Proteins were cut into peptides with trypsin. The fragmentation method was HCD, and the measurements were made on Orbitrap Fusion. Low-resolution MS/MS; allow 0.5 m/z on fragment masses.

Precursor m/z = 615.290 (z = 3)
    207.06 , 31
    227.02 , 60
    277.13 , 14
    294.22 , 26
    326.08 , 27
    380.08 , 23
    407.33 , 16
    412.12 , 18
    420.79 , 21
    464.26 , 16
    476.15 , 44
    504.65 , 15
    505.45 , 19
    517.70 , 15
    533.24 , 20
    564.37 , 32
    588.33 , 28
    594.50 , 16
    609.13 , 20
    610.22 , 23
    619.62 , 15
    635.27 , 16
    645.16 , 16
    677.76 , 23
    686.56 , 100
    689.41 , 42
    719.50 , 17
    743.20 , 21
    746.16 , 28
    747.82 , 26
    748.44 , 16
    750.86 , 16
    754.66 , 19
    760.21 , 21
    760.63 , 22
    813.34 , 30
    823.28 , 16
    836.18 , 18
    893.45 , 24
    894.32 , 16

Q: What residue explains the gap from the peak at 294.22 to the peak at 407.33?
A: The separation is 113.11, consistent with leucine or isoleucine (L/I) at residue mass 113.08.

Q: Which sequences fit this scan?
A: HRLPM[Oxidation]GDQGFTDFVAH (confidence 98%)

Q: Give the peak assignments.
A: y2 227.02 | y5 588.33 | y6 689.41 | y8 893.45 | y13²⁺ 719.50 | b2 294.22 | b3 407.33 | b7 823.28 | b8²⁺ 476.15 | b9²⁺ 504.65 | b12²⁺ 686.56 | b13²⁺ 760.21 | b2-NH3 277.13 | b13-H2O²⁺ 750.86 | y3 or b5²⁺ 326.08 | y8 M+1 894.32

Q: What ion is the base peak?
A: Identity of m/z 686.56: b12²⁺ - the first 12 residues (HRLPMGDQGFTD), charge 2+.